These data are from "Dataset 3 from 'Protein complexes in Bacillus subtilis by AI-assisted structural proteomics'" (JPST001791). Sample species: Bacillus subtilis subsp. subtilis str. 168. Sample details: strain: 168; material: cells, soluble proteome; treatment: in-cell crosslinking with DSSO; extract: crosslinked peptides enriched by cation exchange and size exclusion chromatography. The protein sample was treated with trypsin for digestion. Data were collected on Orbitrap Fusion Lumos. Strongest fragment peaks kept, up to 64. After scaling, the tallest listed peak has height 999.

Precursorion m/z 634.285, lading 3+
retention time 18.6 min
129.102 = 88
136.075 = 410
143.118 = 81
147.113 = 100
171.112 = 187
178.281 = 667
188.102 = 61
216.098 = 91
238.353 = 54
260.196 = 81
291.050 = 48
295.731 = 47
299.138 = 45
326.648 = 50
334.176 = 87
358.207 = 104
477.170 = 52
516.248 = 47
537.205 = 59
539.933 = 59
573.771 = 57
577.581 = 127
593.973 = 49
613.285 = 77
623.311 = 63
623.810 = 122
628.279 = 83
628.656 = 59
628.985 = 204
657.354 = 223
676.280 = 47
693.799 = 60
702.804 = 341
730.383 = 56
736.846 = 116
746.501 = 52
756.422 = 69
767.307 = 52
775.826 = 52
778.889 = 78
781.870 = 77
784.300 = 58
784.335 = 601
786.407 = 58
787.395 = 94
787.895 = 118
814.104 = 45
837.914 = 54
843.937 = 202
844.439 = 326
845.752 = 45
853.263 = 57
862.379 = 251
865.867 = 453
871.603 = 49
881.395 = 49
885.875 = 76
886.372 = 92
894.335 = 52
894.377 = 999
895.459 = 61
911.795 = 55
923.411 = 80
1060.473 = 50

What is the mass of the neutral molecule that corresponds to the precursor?
1899.833 Da [(m/z − 1.00728) × 3].

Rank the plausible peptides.
  IGYYTQDHSEM[Oxidation]NGELK | 99%

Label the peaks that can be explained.
129.102 y1-H2O; 136.075 Imm-Y; 143.118 a2; 147.113 y1; 171.112 b2; 260.196 y2; 334.176 b3; 577.581 y14^3; 628.279 prec-H2O^3; 693.799 y12-H2O^2; 702.804 y12^2; 775.826 y13-NH3^2; 784.335 y13^2; 862.379 y15-CH4SO^2; 865.867 y14^2; 894.377 y15^2; 923.411 y8; 1060.473 y9